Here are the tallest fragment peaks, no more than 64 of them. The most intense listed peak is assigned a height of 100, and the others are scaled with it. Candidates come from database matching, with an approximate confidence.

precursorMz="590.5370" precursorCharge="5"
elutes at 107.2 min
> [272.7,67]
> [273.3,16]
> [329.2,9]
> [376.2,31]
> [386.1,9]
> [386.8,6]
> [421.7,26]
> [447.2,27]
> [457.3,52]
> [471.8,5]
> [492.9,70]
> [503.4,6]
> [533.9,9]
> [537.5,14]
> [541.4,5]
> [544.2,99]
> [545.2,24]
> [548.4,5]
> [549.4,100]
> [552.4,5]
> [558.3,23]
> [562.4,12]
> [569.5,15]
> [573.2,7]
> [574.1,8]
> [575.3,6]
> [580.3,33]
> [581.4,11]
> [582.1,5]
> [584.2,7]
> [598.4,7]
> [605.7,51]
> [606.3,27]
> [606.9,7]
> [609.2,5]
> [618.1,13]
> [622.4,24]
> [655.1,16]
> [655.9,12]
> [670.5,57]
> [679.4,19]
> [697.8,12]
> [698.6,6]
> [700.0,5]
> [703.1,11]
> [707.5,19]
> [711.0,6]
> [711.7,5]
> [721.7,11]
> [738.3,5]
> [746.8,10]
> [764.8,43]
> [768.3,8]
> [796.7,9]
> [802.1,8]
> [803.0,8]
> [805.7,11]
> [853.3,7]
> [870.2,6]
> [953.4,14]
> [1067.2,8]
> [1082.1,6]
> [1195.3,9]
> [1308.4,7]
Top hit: [+229.1629]-EVLAEAAAILEPVGLQEEAELPAK[+229.1629]
Est. probability: 90%
Modifications: a TMT 6/10/11-plex tag on the N-terminus and a TMT 6/10/11-plex tag on K24 | Calculated mass: 2947.6523 Da | Precursor error: -1.3 ppm | Explained intensity: 57% | Backbone bonds with an ion: 15 of 23 | Taxon: Mus musculus | Neutral mass: 2947.649 Da | Order taken from the database: E1-E5, P12-V13, G14-L15, E17-A19
Fragment assignments: 376.2 -> y1, 447.2 -> y2, 544.2 -> y3, 272.7 -> y3^2+, 329.2 -> y4^2+, 558.3 -> y8^2+, 622.4 -> y9^2+, 707.5 -> y11^2+, 805.7 -> y13^2+, 870.2 -> y14^2+, 386.1 -> b5^2+, 421.7 -> b6^2+, 457.3 -> b7^2+, 492.9 -> b8^2+, 549.4 -> b9^2+, 670.5 -> b11^2+, 853.3 -> b15^2+, 1082.1 -> b19^2+, 768.3 -> b13^2+ or y5-H2O, 545.2 -> y3 iso1

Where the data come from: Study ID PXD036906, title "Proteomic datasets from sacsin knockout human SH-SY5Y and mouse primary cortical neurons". The sample was sourced from Mus musculus. The study asks how loss of sacsin, the protein mutated in the inherited cerebellar ataxia ARSACS, causes cellular deficits. Sacsin knockout and wild type human SH-SY5Y cells and mouse primary cortical neurons were profiled by proteome, phosphoproteome, kinome and surfaceome analyses. The single run here is a TMT-multiplexed primary neuron proteome search result that combines both genotypes. Proteolytic enzyme: trypsin. Fragmented by CID. Fragments were measured at unit resolution, so match them within 0.5 m/z.